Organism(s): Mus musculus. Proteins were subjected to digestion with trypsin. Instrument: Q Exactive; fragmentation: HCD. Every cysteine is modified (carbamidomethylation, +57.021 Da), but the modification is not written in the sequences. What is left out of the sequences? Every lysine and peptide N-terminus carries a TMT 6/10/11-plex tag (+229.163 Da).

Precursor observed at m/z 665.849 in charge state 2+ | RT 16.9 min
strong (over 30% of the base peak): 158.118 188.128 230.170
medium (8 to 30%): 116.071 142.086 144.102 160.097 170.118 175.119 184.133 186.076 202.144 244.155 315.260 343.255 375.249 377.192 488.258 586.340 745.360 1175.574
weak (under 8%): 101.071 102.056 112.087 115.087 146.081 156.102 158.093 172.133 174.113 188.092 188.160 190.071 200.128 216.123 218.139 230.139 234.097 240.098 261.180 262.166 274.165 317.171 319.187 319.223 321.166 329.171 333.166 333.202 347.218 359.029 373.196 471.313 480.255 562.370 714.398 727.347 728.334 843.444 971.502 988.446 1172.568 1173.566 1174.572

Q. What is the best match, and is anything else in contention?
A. IQN[+0.9840]QEQQGR
Probability: 0.99

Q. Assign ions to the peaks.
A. 101.071: immonium Q, 102.056: immonium E, 112.087: immonium R-NH3, 158.093: y_1-NH3, 175.119: y_1, 230.170: cleaved tag, 315.260: a_1, 343.255: b_1, 471.313: b_2, 488.258: y_4, 586.340: b_3, 714.398: b_4, 727.347: y_6-H2O, 728.334: y_6-NH3, 745.360: y_6, 843.444: b_5, 971.502: b_6, 988.446: y_8

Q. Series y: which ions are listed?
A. y1, y4, y6 and y8.

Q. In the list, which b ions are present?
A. b1, b2, b3, b4, b5 and b6.

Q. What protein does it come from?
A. Titin (Ttn, A2ASS6), residues 35158 to 35166.

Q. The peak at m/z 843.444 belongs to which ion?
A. m/z 843.444 is labelled b_5, which refers to the first 5 residues (IQNQE), charge 1+.